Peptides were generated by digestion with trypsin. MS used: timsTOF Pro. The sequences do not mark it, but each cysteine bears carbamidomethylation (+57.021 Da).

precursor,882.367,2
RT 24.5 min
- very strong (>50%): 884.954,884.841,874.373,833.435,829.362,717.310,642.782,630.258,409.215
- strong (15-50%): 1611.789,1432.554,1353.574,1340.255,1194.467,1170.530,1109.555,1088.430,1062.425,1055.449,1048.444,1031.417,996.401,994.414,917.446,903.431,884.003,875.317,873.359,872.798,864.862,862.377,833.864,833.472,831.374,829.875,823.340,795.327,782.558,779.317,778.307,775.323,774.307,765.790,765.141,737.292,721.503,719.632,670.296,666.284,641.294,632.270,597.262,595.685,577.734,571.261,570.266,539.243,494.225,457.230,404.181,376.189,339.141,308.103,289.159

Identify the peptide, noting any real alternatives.
TPAYHAENYSPEDNR, probability 90%

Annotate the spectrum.
289.159 (y2), 404.181 (y3), 717.310 (y6), 994.414 (y8), 666.284 (y11++), 570.266 (b5), 641.294 (b6), 795.327 (b14++), 862.377 (y7-H2O), 823.340 (y14-NH3++), 873.359 (precursor-H2O++)

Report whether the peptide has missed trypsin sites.
There are none.

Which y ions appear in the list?
y2, y3, y6, y8 and y11.

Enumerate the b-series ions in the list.
b5, b6 and b14.